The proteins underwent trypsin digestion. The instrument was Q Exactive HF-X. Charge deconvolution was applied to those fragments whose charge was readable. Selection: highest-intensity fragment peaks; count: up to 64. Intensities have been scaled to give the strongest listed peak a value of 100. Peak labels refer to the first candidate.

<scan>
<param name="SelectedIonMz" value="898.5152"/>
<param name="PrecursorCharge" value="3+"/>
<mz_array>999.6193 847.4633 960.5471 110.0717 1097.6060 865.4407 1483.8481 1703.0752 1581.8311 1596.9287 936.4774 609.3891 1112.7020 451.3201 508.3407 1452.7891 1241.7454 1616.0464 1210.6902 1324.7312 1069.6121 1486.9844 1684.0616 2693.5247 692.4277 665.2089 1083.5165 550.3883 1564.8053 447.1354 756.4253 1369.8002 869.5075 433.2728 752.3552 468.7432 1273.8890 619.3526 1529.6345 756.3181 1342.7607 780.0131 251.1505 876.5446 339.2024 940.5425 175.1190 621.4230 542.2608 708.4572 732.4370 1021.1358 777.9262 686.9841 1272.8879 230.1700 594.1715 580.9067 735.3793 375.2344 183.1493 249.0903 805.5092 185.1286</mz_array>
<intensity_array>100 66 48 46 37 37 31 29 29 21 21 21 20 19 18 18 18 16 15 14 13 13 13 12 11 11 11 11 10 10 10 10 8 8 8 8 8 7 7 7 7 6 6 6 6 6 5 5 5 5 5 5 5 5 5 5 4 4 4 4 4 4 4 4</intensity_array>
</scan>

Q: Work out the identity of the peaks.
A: 110.0717 is Imm-H, 175.1190 is y1, 251.1505 is internal-LH, 375.2344 is y3, 433.2728 is b1, 619.3526 is b2, 732.4370 is b3, 847.4633 is b4, 960.5471 is b5, 999.6193 is y9, 1069.6121 is a6, 1097.6060 is b6, 1112.7020 is y10, 1210.6902 is b7, 1241.7454 is y11, 1324.7312 is b8, 1369.8002 is y12, 1452.7891 is b9, 1483.8481 is y13, 1564.8053 is b10-NH3, 1581.8311 is b10, 1596.9287 is y14, 2693.5247 is precursor

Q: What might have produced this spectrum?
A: (tmtpro)-QWLDLHLNQEIPTSLLILSR [confident]

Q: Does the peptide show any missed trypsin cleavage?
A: Missed cleavages: none.

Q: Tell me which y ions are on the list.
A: y1, y3, y9, y10, y11, y12, y13 and y14.